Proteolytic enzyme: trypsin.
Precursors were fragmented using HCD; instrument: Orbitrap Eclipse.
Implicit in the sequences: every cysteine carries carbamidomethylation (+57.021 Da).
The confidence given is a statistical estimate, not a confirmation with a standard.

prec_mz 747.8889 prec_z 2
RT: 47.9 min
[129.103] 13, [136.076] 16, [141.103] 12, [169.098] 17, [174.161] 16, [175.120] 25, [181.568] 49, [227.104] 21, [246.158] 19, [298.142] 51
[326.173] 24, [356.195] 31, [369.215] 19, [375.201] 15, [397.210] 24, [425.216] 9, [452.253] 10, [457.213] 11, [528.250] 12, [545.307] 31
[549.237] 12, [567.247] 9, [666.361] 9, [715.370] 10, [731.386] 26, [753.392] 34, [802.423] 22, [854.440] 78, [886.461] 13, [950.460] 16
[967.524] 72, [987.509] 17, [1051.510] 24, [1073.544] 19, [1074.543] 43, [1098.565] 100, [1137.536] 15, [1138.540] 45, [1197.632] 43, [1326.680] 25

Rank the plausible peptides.
APEVMLTSAK(ac)YSR
Probability correct: 99%
Lower-ranked matches: none in contention

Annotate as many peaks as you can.
136.076 [imm. Y]; 141.103 [a2]; 169.098 [b2]; 175.120 [y1]; 227.104 [internal PE]; 298.142 [b3]; 326.173 [internal PEV]; 369.215 [a4]; 397.210 [b4]; 425.216 [y3]; 457.213 [internal PEVM]; 528.250 [b5]; 666.361 [y5]; 753.392 [y6]; 854.440 [y7]; 967.524 [y8]; 1098.565 [y9]; 1197.632 [y10]; 1326.680 [y11]

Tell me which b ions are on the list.
b2, b3, b4 and b5.

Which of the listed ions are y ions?
y1, y3, y5, y6, y7, y8, y9, y10 and y11.

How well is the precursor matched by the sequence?
Expected m/z 747.8847; deviation +5.6 ppm.

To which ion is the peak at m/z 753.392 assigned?
Assignment for m/z 753.392: y6, i.e. the last 6 residues (SAKYSR), charge 1+.